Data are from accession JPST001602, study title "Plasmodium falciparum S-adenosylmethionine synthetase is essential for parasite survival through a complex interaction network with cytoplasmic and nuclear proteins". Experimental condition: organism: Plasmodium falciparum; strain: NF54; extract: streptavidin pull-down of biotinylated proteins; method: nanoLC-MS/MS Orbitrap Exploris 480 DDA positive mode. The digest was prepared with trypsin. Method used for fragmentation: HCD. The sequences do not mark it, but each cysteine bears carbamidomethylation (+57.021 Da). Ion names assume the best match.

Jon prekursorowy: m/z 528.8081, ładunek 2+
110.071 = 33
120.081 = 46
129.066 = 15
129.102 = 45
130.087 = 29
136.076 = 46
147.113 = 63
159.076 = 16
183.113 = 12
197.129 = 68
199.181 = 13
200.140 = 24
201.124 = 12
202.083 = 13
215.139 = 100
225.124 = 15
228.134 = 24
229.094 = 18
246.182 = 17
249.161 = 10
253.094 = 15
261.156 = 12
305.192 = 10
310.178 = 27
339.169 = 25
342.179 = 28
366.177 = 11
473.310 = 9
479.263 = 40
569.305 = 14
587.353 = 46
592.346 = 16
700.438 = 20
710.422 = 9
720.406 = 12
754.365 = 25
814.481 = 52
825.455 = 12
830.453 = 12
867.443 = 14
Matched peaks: 129.102 is y1-18, 130.087 is y1-17, 147.113 is y1, 215.139 is a2, 225.124 is b2-18, 246.182 is y2, 339.169 is b3-18, 342.179 is internal NIN, 473.310 is y4, 587.353 is y5, 700.438 is y6, 814.481 is y7
Best candidate: EININNIVK
Confidence: very strong
Mods: none; Formula: C46H81N13O15; Calculated mass: 1055.5975 Da; Share of listed intensity explained: 44%; Bonds covered: 6 of 8; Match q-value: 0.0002; Neutral mass: 1055.602 Da; Residues the ladder does not order: E1-I2, N6-I7
Likely interfering peptide: ILHDIQLDDTIYK [z=3] - 310.178 is y2, 479.263 is b4, 592.346 is b5, 720.406 is b6, 754.365 is y6, 867.443 is y7